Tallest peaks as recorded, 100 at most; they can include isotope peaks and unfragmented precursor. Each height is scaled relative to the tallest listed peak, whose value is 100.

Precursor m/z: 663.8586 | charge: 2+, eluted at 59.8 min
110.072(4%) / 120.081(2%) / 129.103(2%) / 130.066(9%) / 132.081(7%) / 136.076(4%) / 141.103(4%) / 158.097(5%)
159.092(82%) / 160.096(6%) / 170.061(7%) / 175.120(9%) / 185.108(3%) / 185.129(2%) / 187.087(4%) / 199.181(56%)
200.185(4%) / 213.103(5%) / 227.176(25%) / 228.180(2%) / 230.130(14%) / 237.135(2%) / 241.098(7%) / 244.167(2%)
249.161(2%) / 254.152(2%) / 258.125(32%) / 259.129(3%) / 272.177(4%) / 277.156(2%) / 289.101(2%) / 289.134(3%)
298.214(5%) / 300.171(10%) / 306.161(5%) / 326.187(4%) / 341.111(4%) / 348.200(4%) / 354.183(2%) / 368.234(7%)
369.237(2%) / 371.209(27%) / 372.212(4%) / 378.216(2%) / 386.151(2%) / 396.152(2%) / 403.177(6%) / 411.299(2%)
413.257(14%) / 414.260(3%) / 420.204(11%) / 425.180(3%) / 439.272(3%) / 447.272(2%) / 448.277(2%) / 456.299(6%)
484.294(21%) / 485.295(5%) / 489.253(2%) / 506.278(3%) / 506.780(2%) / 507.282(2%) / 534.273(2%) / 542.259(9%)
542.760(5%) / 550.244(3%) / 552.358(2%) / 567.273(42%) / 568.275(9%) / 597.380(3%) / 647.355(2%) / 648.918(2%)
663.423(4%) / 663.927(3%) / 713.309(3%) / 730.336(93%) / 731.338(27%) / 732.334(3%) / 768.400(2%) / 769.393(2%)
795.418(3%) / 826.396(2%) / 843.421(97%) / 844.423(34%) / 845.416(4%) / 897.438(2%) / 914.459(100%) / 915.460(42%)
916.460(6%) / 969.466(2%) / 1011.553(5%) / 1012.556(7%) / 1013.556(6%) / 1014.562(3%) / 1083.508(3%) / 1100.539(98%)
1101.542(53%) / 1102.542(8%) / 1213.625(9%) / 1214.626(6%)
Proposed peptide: ILWALYFNMR
Est. probability: 0.50
Other possibilities: LLWALYFNMR [0.50]
Mass alone cannot separate the I and L versions.
Precursor neutral mass: 1325.703 Da
Ions assigned (top candidate):
* 175.120 = y(1)
* 306.161 = y(2)
* 420.204 = y(3)
* 567.273 = y(4)
* 730.336 = y(5)
* 843.421 = y(6)
* 914.459 = y(7)
* 1100.539 = y(8)
* 1213.625 = y(9)
* 227.176 = b(2)
* 413.257 = b(3)
* 484.294 = b(4)
* 597.380 = b(5)
* 289.134 = y(2)-NH3
* 403.177 = y(3)-NH3
* 550.244 = y(4)-NH3
* 713.309 = y(5)-NH3
* 826.396 = y(6)-NH3
* 897.438 = y(7)-NH3
* 1083.508 = y(8)-NH3
* 542.259 = y(8)-NH3²⁺
* 199.181 = a(2)
* 456.299 = a(4)
* 185.129 = internal AL
* 230.130 = internal WA-CO
* 249.161 = internal LY-CO
* 258.125 = internal WA
* 272.177 = internal LW-CO
* 277.156 = internal LY
* 300.171 = internal LW
* 371.209 = internal LWA
* 534.273 = internal WALY
* 120.081 = imm(F)
* 136.076 = imm(Y)
* 159.092 = imm(W)
* 160.096 = imm(W) isotope
* 200.185 = a(2) isotope
* 228.180 = b(2) isotope
* 259.129 = internal WA isotope
* 372.212 = internal LWA isotope
* 414.260 = b(3) isotope
* 485.295 = b(4) isotope
* 542.760 = y(8)-NH3²⁺ isotope
* 568.275 = y(4) isotope
* 731.338 = y(5) isotope
* 732.334 = y(5) 2nd isotope
* 844.423 = y(6) isotope
* 915.460 = y(7) isotope
* 916.460 = y(7) 2nd isotope
* 1101.542 = y(8) isotope
* 1102.542 = y(8) 2nd isotope
* 1214.626 = y(9) isotope

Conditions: The sample was sourced from Homo sapiens. The proteins had been digested by trypsin. Peptide fragmentation: HCD.